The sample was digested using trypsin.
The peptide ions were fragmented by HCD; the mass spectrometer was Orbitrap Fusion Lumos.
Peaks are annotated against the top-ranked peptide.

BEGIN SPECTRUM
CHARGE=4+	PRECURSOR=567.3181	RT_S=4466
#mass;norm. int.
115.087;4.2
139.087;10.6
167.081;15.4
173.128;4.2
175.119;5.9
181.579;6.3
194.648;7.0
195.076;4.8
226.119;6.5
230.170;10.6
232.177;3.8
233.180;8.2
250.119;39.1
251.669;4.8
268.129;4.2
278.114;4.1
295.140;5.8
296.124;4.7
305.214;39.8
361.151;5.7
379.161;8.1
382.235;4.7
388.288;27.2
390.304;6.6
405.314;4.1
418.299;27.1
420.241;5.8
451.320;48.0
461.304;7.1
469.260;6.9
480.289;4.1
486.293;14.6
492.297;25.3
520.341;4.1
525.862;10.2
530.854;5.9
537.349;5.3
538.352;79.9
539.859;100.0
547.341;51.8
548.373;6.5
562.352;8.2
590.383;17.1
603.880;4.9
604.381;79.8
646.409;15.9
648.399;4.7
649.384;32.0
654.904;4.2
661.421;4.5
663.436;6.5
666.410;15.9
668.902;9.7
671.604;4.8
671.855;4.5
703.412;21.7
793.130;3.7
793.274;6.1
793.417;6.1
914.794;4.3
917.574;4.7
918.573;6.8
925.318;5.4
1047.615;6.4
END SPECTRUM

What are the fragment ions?
y1 +K(+304.21) = 451.320, y2 +S = 538.352, y3 +Q = 666.410, y4++ +P = 382.235, b1 +(+304.21)-I = 418.299, b2 +E = 547.341, b3 +V = 646.409, b4++ +K(+304.21) = 539.859, b5++ +E = 604.381, b6++ +E = 668.902, y2-H2O = 520.341, y3-H2O = 648.399, y3-NH3 = 649.384, b4-H2O++ = 530.854, b7-H3PO4++ = 703.412, a1 = 390.304, int. PQ = 226.119, int. K(+304.21)E = 562.352, int. EVK(+304.21) = 661.421, whole tag = 305.214

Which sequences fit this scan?
(+304.21)-IEVK(+304.21)EES(+79.97)PQSK(+304.21) (99%)

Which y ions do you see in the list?
y1, y2, y3 and y4.

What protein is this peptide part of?
Protein 4.1 (EPB41, P11171), residues 182 to 192.

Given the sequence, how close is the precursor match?
Using the theoretical m/z of 567.3183, one obtains an error of -0.3 ppm.